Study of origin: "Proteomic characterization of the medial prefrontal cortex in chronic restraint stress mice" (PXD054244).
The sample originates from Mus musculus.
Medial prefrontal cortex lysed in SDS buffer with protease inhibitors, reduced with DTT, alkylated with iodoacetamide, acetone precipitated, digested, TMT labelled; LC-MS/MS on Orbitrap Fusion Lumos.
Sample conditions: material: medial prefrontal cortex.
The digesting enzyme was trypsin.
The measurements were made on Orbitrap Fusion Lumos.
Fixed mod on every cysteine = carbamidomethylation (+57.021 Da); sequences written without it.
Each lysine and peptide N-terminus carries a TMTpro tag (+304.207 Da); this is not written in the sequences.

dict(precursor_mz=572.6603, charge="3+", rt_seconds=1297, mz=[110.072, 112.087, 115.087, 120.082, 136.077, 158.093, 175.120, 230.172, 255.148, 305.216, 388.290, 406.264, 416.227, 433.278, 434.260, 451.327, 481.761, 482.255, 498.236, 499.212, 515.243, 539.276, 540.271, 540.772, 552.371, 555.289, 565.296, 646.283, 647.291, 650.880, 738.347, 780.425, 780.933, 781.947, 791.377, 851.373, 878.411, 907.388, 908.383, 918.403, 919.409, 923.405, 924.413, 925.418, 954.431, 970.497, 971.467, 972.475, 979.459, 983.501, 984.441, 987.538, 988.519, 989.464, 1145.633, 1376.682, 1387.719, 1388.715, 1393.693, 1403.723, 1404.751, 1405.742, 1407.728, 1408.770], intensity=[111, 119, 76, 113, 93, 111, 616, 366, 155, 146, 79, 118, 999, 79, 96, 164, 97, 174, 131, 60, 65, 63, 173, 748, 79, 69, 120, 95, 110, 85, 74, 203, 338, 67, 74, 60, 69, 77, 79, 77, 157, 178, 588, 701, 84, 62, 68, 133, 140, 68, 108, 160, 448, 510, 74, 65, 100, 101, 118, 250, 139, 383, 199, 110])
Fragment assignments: 112.087 = immonium R-NH3, 136.077 = immonium Y, 158.093 = y1-NH3+, 175.120 = y1+, 255.148 = y2-NH3+, 305.216 = whole tag, 416.227 = y4+, 650.880 = b6++, 791.377 = y7+, 878.411 = y8+, 979.459 = y9+
Proposed sequence: KTSPYDSGPR (99%)
PTMs: only the fixed ones
Chemical formula: C63[13C]14H124N16[15N]4O23
Precursor mass error: +5.3 ppm
Share of listed intensity explained: 23%
Bond coverage: 5 of 9
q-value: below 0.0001
Protein: Glycosaminoglycan xylosylkinase (Fam20b, Q8VCS3)
Organism: Mus musculus